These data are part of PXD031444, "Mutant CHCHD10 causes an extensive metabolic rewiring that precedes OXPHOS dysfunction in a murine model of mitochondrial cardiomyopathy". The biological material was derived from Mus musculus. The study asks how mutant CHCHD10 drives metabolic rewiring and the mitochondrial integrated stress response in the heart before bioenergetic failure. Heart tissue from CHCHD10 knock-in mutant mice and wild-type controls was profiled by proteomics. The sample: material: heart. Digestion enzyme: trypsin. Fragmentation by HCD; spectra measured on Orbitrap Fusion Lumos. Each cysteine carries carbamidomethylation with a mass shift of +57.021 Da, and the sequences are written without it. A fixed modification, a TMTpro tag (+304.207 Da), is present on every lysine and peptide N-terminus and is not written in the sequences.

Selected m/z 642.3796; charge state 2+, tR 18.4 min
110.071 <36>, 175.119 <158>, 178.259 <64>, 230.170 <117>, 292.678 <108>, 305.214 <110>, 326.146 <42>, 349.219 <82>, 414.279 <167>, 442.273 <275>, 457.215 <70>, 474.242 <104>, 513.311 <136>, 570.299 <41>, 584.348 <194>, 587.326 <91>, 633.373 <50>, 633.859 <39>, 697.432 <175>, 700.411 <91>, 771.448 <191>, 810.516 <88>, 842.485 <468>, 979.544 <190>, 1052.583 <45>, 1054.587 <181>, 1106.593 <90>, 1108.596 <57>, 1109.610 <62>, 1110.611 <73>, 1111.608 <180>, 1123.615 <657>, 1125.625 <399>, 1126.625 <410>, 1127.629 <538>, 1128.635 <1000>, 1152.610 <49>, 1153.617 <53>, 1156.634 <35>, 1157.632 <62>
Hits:
- HAALLGGGQR [99%]
PTMs: only the fixed ones
Calculated monoisotopic mass: 1282.7431 Da
Precursor error: +1.2 ppm
Backbone bonds with an ion: 6 of 9
Matched peaks:
immonium H: 110.071
y1: 175.119
tag ion: 305.214
a1: 414.279
b1: 442.273
y5-NH3: 457.215
y5: 474.242
b2: 513.311
y6-NH3: 570.299
b3: 584.348
y6: 587.326
precursor-H2O²⁺: 633.373
precursor-NH3²⁺: 633.859
b4: 697.432
y7: 700.411
y8: 771.448
b5: 810.516
y9: 842.485